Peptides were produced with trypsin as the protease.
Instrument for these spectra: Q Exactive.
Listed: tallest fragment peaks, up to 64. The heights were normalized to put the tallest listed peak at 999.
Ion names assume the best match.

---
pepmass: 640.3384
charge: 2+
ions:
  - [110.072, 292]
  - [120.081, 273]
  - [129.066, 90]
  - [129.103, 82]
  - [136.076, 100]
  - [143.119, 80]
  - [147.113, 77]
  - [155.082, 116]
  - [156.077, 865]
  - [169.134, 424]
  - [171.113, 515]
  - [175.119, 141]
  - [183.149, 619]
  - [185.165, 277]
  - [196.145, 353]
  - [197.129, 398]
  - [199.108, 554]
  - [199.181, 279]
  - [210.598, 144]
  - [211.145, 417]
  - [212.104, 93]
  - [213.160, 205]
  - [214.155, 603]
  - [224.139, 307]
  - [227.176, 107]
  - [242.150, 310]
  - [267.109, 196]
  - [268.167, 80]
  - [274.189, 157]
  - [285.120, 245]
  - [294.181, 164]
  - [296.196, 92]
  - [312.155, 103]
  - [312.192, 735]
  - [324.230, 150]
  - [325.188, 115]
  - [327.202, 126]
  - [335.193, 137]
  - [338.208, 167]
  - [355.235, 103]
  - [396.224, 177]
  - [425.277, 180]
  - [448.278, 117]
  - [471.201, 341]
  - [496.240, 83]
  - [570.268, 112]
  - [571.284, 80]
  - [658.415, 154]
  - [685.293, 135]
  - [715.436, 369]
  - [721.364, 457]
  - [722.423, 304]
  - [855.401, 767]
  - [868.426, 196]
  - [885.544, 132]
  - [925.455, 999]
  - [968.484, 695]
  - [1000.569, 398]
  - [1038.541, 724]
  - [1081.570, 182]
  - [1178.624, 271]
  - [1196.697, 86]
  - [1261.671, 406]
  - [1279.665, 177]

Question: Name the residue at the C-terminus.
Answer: H = histidine.

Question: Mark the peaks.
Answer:
y1 +H: 156.08
y2 +E: 285.12
y3 +W: 471.20
y4 +V: 570.27
y5 +D: 685.29
y7 +GL: 855.40
y8 +L: 968.48
y9 +I: 1081.57
y10 +P: 1178.62
b2 +TP: 199.11
b3 +I: 312.19
b4 +L: 425.28
y2-H2O: 267.11
b3-H2O: 294.18
a2: 171.11
p: 1279.67
int(PIL): 324.23
H immonium: 110.07

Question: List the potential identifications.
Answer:
  TPILGLDVWEH	0.99